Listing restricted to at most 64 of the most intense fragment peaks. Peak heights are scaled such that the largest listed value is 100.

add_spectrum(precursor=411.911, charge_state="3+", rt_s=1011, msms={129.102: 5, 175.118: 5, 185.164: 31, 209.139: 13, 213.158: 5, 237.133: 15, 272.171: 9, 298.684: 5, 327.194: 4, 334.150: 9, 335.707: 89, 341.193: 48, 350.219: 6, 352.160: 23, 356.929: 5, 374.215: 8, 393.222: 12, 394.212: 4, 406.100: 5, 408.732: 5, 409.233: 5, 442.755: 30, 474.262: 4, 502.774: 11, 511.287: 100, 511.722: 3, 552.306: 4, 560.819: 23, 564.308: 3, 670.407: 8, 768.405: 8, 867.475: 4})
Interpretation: LVHVDK[GG]RPR
Confidence: firm
Competing matches: none
Modified residues: a diglycine remnant of ubiquitin on K6 | Monoisotopic mass: 1232.7102 Da | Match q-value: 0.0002 | Protein's organism: Mus musculus | Residues the ladder does not order: K6-R7
Fragment assignments: 175.118 -> y_1; 185.164 -> a_2; 209.139 -> int(VH-28); 213.158 -> b_2; 237.133 -> int(VH); 272.171 -> y_2; 327.194 -> y_4-17^2; 335.707 -> y_4^2; 341.193 -> y_7^3; 350.219 -> b_3; 352.160 -> int(HVD); 374.215 -> y_8^3; 393.222 -> y_5^2; 442.755 -> y_6^2; 502.774 -> y_7-17^2; 511.287 -> y_7^2; 552.306 -> y_8-17^2; 560.819 -> y_8^2; 564.308 -> b_5; 670.407 -> y_4; 768.405 -> y_5-17; 867.475 -> y_6-17

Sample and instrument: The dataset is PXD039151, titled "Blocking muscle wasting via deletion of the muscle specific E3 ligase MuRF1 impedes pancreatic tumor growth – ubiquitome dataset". The origin of the sample is Mus musculus. Recorded for this sample: material: tibialis anterior muscle (pooled); extract: diGly (K-ε-GG) ubiquitin remnant peptide enrichment. Digestion protease: trypsin. Which instrument and fragmentation? Orbitrap Fusion Lumos and HCD.